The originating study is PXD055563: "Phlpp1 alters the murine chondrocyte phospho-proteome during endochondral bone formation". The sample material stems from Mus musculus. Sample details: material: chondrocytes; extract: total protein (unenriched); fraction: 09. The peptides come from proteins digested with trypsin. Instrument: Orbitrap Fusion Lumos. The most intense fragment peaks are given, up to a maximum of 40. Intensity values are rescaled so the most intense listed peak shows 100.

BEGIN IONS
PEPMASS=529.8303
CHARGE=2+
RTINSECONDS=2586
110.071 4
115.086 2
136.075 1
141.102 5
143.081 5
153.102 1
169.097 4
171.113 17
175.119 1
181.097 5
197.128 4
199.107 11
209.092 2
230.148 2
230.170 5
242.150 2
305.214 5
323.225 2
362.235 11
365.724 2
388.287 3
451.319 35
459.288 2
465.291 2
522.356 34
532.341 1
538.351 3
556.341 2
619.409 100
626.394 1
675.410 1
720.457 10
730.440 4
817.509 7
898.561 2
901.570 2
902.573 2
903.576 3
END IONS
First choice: AAVPTPAK(+304.21) (high)
Mods: a TMTpro tag on K8 | Calculated monoisotopic mass: 1057.6456 Da | Cleavages seen: 6 of 7 | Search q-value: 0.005 | Organism: Mus musculus | Measured neutral mass: 1057.646 Da | Residues the ladder does not order: none
Fragment assignments: 115.09 = a2+, 141.10 = PA-CO internal, 143.08 = b2+, 169.10 = PA internal, 171.11 = AV internal, 181.10 = PT-H2O internal, 197.13 = VP internal, 199.11 = PT internal, 242.15 = b3+, 305.21 = whole tag, 451.32 = y1+, 522.36 = y2+, 619.41 = y3+, 720.46 = y4+, 817.51 = y5+, 898.56 = y6-H2O+